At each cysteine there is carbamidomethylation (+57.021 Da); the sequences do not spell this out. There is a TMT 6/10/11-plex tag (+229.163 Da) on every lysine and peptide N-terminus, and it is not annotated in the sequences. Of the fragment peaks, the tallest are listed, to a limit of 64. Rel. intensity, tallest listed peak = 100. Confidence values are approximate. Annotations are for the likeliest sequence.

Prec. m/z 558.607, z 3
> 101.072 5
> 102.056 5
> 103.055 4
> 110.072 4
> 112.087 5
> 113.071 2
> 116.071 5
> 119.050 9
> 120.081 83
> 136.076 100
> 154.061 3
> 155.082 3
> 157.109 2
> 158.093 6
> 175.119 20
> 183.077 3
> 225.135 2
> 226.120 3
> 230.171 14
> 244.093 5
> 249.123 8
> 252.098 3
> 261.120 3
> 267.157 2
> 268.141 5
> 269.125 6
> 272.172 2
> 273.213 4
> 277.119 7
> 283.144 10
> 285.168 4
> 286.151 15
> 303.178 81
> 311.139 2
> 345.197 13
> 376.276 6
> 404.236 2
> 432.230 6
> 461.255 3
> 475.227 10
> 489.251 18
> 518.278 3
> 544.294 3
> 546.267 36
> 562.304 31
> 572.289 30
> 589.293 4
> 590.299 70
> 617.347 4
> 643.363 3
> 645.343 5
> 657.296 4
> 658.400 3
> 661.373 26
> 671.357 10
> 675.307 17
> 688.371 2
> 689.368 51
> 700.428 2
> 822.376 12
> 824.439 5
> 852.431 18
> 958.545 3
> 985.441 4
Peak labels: 175.119 y1 +R, 303.178 y2 +Q, 475.227 y4 +GD, 546.267 y5 +A, 675.307 y6 +E, 822.376 y7 +F, 985.441 y8 +Y, 345.197 b1 +D, 432.230 b2 +S, 489.251 b3 +G, 590.299 b4 +T, 689.368 b5 +V, 852.431 b6 +Y, 157.109 y1-H2O, 158.093 y1-NH3, 285.168 y2-H2O, 286.151 y2-NH3, 657.296 y6-H2O, 572.289 b4-H2O, 671.357 b5-H2O, 404.236 a2, 461.255 a3, 562.304 a4, 661.373 a5, 824.439 a6, 244.093 int DQ, 249.123 int FE-CO, 277.119 int FE, 283.144 int YF-CO, 311.139 int YF, 101.072 immonium Q, 102.056 immonium E, 112.087 immonium R-NH3, 120.081 immonium F, 136.076 immonium Y, 230.171 tag ion
Ranked matches:
  DSGTVYFEAGDQR, 99%
PTMs: only the fixed ones | Monoisotopic mass: 1672.7896 Da | Matched intensity: 88% | Backbone bonds with an ion: 11 of 12 | Source protein: Obscurin (Obscn, A2AAJ9) | Location: 3504-3516 | Neutral mass: 1672.799 Da

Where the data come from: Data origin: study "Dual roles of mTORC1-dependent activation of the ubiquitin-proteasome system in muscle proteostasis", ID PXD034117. The sample is from Mus musculus. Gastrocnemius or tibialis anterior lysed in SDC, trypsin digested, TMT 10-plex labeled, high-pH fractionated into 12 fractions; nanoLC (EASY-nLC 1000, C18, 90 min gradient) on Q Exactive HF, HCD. Conditions of this sample: material: skeletal muscle. Enzymatic digestion was performed using trypsin. Spectra from Q Exactive HF.